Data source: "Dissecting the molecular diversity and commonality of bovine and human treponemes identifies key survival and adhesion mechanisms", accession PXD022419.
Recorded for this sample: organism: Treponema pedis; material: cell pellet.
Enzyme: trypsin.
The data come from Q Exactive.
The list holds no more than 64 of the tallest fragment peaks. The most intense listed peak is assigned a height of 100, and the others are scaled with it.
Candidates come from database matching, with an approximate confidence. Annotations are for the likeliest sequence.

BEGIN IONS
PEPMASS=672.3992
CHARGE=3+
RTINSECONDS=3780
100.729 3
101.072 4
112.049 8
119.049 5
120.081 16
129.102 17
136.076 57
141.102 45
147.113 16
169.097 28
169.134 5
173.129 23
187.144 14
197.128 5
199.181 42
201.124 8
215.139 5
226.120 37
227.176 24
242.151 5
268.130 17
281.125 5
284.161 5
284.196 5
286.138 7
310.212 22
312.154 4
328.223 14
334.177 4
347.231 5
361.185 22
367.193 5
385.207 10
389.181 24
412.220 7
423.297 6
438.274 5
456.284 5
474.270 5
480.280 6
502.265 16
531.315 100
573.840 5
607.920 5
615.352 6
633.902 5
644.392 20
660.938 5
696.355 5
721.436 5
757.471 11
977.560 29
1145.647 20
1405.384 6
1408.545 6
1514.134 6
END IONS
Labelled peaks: 147.11 y1 +K; 347.23 y3 +TV; 531.32 y5 +PS; 644.39 y6 +I; 757.47 y7 +I; 977.56 y9 +GY; 1145.65 y11 +PA; 227.18 b2 +II; 328.22 b3 +T; 129.10 y1-H2O; 480.28 y9-H2O 2+; 310.21 b3-H2O; 423.30 b4-H2O; 199.18 a2; 141.10 int(PA-CO); 169.10 int(PA); 173.13 int(TV-CO); 187.14 int(IT-CO); 197.13 int(IT-H2O); 201.12 int(TV); 215.14 int(IT); 226.12 int(PAG); 242.15 int(IGA); 268.13 int(PST-H2O); 286.14 int(PST); 334.18 int(GYI); 385.21 int(PSTV); 389.18 int(PAGY); 502.27 int(PAGYI); 615.35 int(PAGYII); 136.08 imm(Y)
Shortlist:
- IITIGASTIPAGYIIPSTVK	0.90
Molecular formula: C94H159N21O27; Calculated monoisotopic mass: 2014.1714 Da; Mass error: +2.2 ppm; Matched intensity: 80%; Cleavages seen: 9 of 19; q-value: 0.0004; Source protein: LysR family transcriptional regulator (TPE_1556, S6A434); Observed mass: 2014.176 Da